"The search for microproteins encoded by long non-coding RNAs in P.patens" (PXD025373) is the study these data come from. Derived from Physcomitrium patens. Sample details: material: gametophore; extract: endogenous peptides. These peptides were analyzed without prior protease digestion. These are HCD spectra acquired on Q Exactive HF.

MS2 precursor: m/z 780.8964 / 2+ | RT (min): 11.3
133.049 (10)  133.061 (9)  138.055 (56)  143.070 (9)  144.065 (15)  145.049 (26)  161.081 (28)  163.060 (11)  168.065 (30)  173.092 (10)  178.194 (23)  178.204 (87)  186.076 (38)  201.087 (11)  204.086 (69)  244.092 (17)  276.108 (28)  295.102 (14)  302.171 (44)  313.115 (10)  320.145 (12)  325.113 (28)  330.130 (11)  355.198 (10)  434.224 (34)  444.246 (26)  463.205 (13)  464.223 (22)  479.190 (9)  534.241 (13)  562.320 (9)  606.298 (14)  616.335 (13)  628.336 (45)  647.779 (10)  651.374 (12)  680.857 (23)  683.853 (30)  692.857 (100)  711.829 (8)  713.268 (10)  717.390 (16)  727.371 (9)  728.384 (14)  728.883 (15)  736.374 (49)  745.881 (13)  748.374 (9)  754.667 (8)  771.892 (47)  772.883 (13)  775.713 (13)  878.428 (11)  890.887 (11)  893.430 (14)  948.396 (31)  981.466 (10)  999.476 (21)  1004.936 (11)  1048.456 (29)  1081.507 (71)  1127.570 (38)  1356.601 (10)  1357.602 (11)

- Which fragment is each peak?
  b12++ at 692.857 | b13++ at 736.374 | parent-H2O++ at 771.892 | b11++ at 628.336 | b10 at 1127.570 | y4 at 434.224 | b12-H2O++ at 683.853 | y12++ at 680.857 | b9 at 999.476 | y11++ at 616.335 | b3 at 330.130 | b2 at 201.087 | b9-H2O at 981.466 | a2 at 173.092 | b13-H2O++ at 727.371 | y5 at 562.320

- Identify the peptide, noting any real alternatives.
  AEEVGEREVKKESA
Confidence: 0.99
Close rivals: none

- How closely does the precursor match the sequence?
  m/z (calc) = 780.8968; error = -0.6 ppm.